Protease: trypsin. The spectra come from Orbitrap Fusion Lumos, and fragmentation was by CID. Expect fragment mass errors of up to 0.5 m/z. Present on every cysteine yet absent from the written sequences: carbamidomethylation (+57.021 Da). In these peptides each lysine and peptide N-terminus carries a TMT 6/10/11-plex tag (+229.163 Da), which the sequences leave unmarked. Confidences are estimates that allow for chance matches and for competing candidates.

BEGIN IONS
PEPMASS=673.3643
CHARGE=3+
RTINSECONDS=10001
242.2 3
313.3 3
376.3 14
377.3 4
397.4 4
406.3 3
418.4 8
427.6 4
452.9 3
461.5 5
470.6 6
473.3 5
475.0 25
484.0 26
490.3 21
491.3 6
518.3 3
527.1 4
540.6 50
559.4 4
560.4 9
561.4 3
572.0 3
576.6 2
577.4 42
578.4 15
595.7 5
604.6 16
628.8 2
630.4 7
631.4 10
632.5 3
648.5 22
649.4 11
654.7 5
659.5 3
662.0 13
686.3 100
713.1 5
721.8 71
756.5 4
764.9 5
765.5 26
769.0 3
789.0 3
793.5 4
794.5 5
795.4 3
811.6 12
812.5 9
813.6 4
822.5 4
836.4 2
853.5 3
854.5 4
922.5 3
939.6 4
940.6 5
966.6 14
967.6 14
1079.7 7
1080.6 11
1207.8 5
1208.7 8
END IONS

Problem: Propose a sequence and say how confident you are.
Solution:
- SFCQTLLQYASNK [99%]

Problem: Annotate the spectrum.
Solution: 376.3: y1, 377.3: y1 M+1, 406.3: y5^2, 470.6: y6^2, 473.3: y2-17, 475.0: b6-18^2, 484.0: b6^2, 490.3: y2, 491.3: y2 M+1, 540.6: b7^2, 559.4: y3-18, 560.4: y3-17, 561.4: y3-17 M+1, 577.4: y3, 578.4: y3 M+1, 604.6: b8^2, 630.4: y4-18, 631.4: y4-17, 632.5: y4-17 M+1, 648.5: y4, 649.4: y4 M+1, 686.3: b9^2, 721.8: b10^2, 793.5: y5-18, 794.5: y5-17, 795.4: y5-17 M+1, 811.6: y5, 836.4: b5-17, 853.5: b5, 939.6: y6, 966.6: b6, 1079.7: b7, 1207.8: b8

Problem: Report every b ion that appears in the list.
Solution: b5, b6, b7, b8, b9 and b10.

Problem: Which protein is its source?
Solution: Zinc finger protein Rlf (RLF, Q13129), residues 76 to 88.

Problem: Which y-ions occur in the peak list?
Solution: y1, y2, y3, y4, y5 and y6.

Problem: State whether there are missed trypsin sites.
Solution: None present.